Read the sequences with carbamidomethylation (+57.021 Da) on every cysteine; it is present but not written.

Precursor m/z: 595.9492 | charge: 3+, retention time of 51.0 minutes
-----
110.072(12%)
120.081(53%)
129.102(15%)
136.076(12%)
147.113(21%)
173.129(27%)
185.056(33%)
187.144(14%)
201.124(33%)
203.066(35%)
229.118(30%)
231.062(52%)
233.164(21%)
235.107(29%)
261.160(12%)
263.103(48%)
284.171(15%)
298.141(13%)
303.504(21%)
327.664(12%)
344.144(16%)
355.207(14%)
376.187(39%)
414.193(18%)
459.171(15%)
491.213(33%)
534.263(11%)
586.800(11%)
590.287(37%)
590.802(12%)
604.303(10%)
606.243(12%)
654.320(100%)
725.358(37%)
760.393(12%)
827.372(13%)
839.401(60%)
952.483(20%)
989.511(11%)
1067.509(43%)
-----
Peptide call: DDIDFIDINAPSDAHK
Assignment confidence: 99%
Mods: none
Calculated mass: 1784.8217 Da
Cleavages seen: 12 of 15
Protein: Gfo/Idh/MocA family oxidoreductase (KB449_19400, A0ABT6TK90)
Protein positions: 64-79
Fragment assignments:
  147.113 y1+
  284.171 y2+
  355.207 y3+
  654.320 y6+
  327.664 y6++
  725.358 y7+
  839.401 y8+
  952.483 y9+
  1067.509 y10+
  534.263 y10++
  590.802 y11++
  231.062 b2+
  344.144 b3+
  459.171 b4+
  606.243 b5+
  129.102 y1-H2O+
  203.066 a2+
  201.124 internal DI-CO
  229.118 internal DI
  233.164 internal FI-CO
  235.107 internal DF-CO
  261.160 internal FI
  263.103 internal DF
  376.187 internal IDF
  491.213 internal DIDF
  110.072 imm. H
  120.081 imm. F

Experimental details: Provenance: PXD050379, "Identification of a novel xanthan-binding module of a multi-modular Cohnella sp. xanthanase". The specimen is from Cohnella sp. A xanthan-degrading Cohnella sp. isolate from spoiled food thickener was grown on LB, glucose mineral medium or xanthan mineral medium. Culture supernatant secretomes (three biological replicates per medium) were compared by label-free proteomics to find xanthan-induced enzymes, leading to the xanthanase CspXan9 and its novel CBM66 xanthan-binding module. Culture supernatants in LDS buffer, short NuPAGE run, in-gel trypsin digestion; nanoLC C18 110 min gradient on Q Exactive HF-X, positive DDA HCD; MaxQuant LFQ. Experimental condition: strain: 56 VKM B-36720; genome: JAZDQE000000000; material: culture supernatant (secretome); extract: in-gel tryptic digest. The peptides come from proteins digested with trypsin. Fragmented by HCD.